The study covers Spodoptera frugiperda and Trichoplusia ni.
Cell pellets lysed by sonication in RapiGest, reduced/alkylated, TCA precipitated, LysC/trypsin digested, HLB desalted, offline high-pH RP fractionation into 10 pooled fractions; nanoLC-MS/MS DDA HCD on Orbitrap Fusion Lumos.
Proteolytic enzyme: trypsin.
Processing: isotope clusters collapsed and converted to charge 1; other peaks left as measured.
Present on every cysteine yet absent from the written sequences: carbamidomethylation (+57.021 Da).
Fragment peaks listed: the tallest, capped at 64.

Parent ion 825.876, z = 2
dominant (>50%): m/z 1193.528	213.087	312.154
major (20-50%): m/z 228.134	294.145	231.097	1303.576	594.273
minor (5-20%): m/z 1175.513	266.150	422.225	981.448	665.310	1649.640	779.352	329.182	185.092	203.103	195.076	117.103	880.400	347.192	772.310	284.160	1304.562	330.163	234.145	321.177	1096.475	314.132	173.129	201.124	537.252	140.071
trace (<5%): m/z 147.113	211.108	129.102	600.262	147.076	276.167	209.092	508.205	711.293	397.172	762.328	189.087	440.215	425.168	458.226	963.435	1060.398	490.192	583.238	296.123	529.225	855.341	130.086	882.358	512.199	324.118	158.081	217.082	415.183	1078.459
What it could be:
1. ETVQPDTTNAGDTSSK	0.99
PTMs: none | Elemental formula: C65H107N19O31 | Calculated monoisotopic mass: 1649.7380 Da | Bond coverage: 14 of 15 | Taxon: Spodoptera frugiperda | Neutral mass: 1649.737 Da | Order not fixed by the main ion series: E1-T2
Annotated peaks:
- 147.113: y(1)
- 234.145: y(2)
- 321.177: y(3)
- 422.225: y(4)
- 537.252: y(5)
- 594.273: y(6)
- 665.310: y(7)
- 779.352: y(8)
- 880.400: y(9)
- 981.448: y(10)
- 1096.475: y(11)
- 1193.528: y(12)
- 231.097: b(2)
- 330.163: b(3)
- 458.226: b(4)
- 129.102: y(1)-H2O
- 130.086: y(1)-NH3
- 762.328: y(8)-NH3
- 963.435: y(10)-H2O
- 1078.459: y(11)-H2O
- 1175.513: y(12)-H2O
- 1303.576: y(13)-H2O
- 1304.562: y(13)-NH3
- 213.087: b(2)-H2O
- 312.154: b(3)-H2O
- 440.215: b(4)-H2O
- 203.103: a(2)
- 173.129: internal TV-CO
- 189.087: internal TS
- 201.124: internal TV
- 217.082: internal DT
- 228.134: internal VQ
- 296.123: internal PDT-H2O
- 314.132: internal PDT
- 329.182: internal TVQ
- 415.183: internal PDTT
- 529.225: internal PDTTN
- 600.262: internal PDTTNA